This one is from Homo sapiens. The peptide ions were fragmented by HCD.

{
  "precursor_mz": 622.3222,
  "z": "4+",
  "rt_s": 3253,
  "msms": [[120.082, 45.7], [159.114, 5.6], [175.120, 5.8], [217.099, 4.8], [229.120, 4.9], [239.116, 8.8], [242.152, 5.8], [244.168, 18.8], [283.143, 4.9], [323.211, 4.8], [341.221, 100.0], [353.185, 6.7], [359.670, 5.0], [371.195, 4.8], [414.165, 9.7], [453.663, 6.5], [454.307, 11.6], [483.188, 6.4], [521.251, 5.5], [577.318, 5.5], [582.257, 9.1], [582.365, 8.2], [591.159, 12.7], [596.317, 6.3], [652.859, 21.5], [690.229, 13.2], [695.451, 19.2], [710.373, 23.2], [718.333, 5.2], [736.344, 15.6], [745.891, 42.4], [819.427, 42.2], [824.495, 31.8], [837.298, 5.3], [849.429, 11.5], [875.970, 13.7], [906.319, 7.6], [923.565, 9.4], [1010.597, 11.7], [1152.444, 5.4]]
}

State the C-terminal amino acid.
Arginine, written R.

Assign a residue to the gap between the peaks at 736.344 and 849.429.
Taking the difference yields 113.085, in agreement with leucine or isoleucine (L/I), residue mass 113.084.

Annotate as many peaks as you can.
175.120 -> y1 +R, 577.318 -> y5, 596.317 -> y10++, 652.859 -> y11++ +L, 710.373 -> y12++ +D, 745.891 -> y13++ +A, 819.427 -> y14++ +F, 875.970 -> y15++ +L, 239.116 -> b2 +TH, 521.251 -> b5 +PGQ, 736.344 -> b7 +SQ, 849.429 -> b8 +L, 718.333 -> b7-H2O, 359.670 -> b7-H2O++, 229.120 -> int DL, 242.152 -> int QL, 283.143 -> int PGQ, 120.082 -> imm. F

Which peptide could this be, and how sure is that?
THPGQSQLFADLSREELTAVMR, probability 99%

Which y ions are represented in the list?
y1, y5, y10, y11, y12, y13, y14 and y15.

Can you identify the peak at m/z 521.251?
The peak at m/z 521.251 is b5: the first 5 residues (THPGQ), charge 1+.

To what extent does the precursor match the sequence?
Calculation gives m/z 622.3169, hence an error of +8.6 ppm.